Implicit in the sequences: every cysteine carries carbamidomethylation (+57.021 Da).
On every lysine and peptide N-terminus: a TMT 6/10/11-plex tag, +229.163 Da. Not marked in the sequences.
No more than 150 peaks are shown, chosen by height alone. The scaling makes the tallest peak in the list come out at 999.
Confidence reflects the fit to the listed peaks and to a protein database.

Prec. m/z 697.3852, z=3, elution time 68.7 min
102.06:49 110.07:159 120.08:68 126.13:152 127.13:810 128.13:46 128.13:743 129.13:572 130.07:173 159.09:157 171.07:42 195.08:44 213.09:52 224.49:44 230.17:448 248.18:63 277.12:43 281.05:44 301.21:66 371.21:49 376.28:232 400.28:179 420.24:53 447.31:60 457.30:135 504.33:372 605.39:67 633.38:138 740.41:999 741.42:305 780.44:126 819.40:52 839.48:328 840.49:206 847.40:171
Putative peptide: AVGPADVIETQFEGAK, very strong, 99%
PTMs: only the fixed ones | Molecular formula: C88[13C]8H154N20[15N]2O29 | Mass error: -5.9 ppm | Share of listed intensity explained: 84% | Bond coverage: 10 of 15 | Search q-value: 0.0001 | Protein: Probable imidazolonepropionase (amdhd1, Q7SXK5) | Residues: 53-68 | Protein's organism: Danio rerio | Observed mass: 2089.134 Da
Identified fragments:
- Imm-E, 102.06
- Imm-F, 120.08
- reporter ion, 126.13
- reporter ion, 127.13
- reporter ion, 128.13
- reporter ion, 128.13
- reporter ion, 129.13
- cleaved tag, 230.17
- int(FE), 277.12
- b1, 301.21
- y1, 376.28
- b2, 400.28
- y2, 447.31
- b3, 457.30
- y3, 504.33
- y4, 633.38
- b6, 740.41
- b6 isotope, 741.42
- y5, 780.44
- b7, 839.48
- b7 isotope, 840.49

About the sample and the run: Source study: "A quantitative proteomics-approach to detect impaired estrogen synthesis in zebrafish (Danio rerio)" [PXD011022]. The sample derives from Danio rerio. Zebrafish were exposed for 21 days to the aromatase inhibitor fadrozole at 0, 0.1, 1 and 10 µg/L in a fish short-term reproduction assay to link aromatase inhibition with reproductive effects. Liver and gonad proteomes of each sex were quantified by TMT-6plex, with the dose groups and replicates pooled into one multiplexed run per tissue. Recorded for this sample: material: liver; time: 21 days exposure. The peptides result from digestion with trypsin. Data acquired on Q Exactive.